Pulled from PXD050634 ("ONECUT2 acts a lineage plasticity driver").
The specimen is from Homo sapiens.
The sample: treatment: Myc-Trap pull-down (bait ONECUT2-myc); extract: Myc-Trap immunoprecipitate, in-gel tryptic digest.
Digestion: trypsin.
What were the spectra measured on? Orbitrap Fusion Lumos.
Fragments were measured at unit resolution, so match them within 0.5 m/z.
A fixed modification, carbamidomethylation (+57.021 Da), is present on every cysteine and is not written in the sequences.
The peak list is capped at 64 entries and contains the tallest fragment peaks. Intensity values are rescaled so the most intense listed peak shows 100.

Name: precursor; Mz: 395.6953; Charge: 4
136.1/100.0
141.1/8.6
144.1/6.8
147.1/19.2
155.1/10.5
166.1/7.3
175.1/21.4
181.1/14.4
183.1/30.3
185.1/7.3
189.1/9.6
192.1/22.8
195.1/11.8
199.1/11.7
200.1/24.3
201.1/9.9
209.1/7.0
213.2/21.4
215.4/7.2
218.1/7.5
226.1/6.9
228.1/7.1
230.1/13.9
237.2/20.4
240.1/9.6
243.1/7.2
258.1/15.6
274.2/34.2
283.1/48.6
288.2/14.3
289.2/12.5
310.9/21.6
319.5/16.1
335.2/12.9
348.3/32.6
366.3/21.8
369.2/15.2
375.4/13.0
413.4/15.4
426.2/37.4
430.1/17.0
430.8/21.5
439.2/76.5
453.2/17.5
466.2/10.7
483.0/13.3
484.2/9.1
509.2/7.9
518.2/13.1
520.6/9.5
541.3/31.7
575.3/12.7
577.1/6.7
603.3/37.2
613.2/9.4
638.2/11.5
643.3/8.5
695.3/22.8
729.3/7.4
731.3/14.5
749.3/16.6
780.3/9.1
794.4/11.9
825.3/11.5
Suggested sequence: EVAKPTEPDEHEAK
Match confidence: 90%
Next best: nothing close
Mods: none
Calculated mass: 1578.7526 Da
Error: -0.3 ppm
Explained intensity: 8%
Bonds covered: 5 of 13
Source protein: Protein TANC1 (TANC1, Q9C0D5)
Protein's organism: Homo sapiens
Observed mass: 1578.752 Da
Order taken from the database: E1-K4, P5-E7, P8-D9, E10-E12
Fragment ions: 147.1 = y1, 200.1 = y2-H2O, 218.1 = y2, 413.4 = y7(2+), 577.1 = y10(2+), 613.2 = y5, 825.3 = y7